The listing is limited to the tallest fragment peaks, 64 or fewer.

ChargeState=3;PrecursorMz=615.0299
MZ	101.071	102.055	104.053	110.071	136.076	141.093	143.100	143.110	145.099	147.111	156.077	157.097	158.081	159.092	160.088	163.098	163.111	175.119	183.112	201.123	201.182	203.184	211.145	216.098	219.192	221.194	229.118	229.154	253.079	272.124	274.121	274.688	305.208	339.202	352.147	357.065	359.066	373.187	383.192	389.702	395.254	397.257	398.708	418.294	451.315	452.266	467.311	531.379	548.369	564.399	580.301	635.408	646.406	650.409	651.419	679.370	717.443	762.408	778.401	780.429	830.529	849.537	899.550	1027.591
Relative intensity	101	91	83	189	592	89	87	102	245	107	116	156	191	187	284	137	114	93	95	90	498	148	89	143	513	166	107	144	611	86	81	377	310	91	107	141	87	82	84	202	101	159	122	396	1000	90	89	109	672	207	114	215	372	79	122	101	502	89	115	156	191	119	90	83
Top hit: (itraq8)-ILDALSQYSPK(itraq8)
Conf.: 99%
Calculated mass: 1842.0712 Da
Share of listed intensity explained: 35%
Bonds covered: 7 of 10
From protein: AP complex subunit beta (C7M84_024422, A0A3R7PTT3)
Residues: 223-233
Stretches of unproven order: S6-S9
Peak labels: 451.315 is y1; 548.369 is y2; 136.076 is imm. Y; 717.443 is b4; 418.294 is b1; 274.688 is y2++; 646.406 is b3; 830.529 is b5; 531.379 is b2; 101.071 is imm. Q; 899.550 is b6-H2O

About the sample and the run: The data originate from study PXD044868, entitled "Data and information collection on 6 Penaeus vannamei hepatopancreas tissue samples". The sample comes from Penaeus vannamei. Sample conditions: material: hepatopancreas; treatment: white spot syndrome virus infection; time: 12 h post infection. The proteins underwent trypsin digestion. Measurements were performed with Q Exactive HF as the instrument.